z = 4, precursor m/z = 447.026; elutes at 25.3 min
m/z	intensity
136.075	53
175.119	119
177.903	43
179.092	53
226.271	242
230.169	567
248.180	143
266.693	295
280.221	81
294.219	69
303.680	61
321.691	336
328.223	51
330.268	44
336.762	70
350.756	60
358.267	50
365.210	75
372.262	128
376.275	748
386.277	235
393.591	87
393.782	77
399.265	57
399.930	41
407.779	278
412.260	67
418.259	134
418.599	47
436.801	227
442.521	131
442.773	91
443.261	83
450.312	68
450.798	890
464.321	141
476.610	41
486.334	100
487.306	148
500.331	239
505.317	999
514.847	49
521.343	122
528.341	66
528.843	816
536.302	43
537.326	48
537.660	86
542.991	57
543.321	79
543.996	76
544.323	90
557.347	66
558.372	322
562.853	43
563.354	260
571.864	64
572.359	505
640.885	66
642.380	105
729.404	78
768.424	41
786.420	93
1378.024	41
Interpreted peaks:
* 376.275 = y1 +K[TMT6plex]
* 505.317 = y2 +E
* 642.380 = y3 +H
* 321.691 = y3(2+)
* 729.404 = y4 +S
* 365.210 = y4(2+)
* 786.420 = y5 +G
* 443.261 = y6(2+) +V
* 294.219 = b1(2+) +[TMT6plex]-K[TMT6plex]
* 350.756 = b2(2+) +L
* 386.277 = b3(2+) +A
* 450.798 = b4(2+) +E
* 500.331 = b5(2+) +V
* 528.843 = b6(2+) +G
* 572.359 = b7(2+) +S
* 640.885 = b8(2+) +H
* 358.267 = y1-H2O
* 487.306 = y2-H2O
* 768.424 = y5-H2O
* 563.354 = b7-H2O(2+)
* 442.521 = prec-H2O(4+)
* 442.773 = prec-NH3(4+)
* 230.169 = cleaved tag
Best match: [TMT6plex]-K[TMT6plex]LAEVGSHEK[TMT6plex]
P(correct): 99%
Molecular formula: C71[13C]12H140N17[15N]3O22
Monoisotopic mass: 1784.0765 Da
Share of listed intensity explained: 63%
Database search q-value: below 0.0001
Neutral mass: 1784.075 Da
Order taken from the database: none

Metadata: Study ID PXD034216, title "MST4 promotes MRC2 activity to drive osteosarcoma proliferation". Biological source: Homo sapiens. Sample conditions: strain: SaOS-2; material: osteosarcoma cells; tmt mix: MST4 overexpression and empty vector control, three replicates each. The digesting enzyme was trypsin. The instrument in this experiment was Orbitrap Fusion; ions were fragmented by HCD.